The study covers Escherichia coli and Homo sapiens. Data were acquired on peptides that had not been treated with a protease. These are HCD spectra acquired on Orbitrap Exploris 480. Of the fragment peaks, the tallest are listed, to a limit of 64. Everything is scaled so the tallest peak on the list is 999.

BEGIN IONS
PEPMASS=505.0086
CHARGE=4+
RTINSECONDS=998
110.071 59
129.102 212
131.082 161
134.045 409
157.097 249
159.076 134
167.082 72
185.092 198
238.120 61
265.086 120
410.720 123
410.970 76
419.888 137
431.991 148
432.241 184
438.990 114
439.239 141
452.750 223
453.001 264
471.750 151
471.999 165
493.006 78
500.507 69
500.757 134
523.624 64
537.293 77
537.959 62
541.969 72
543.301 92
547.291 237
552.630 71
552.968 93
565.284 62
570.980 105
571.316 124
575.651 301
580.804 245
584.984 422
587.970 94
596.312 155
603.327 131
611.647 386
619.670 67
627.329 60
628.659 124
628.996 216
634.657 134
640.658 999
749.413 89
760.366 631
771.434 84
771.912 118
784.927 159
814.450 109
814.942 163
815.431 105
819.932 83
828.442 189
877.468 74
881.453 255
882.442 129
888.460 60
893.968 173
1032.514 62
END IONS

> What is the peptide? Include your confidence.
PSASASRKSQEKPREIMD
ID confidence: 0.99

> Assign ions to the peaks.
131.082 SA-CO internal
134.045 y1
157.097 a2
159.076 SA internal
167.082 b2-H2O
185.092 b2
238.120 b3-H2O
265.086 y2
419.888 b12 3+
500.507 p-H2O 4+
500.757 b10 2+
547.291 b15 3+
565.284 b11 2+
584.984 b16 3+
587.970 y15 3+
611.647 y16 3+
627.329 PREIM internal
628.659 b17 3+
628.996 b17 3+ 13C
640.658 y17 3+
760.366 y6
881.453 y15 2+
888.460 y7

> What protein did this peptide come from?
Aspartate--tRNA ligase, cytoplasmic (DARS1, P14868, Homo sapiens), residues 2 to 19.

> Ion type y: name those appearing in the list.
y1, y2, y6, y7, y15, y16 and y17.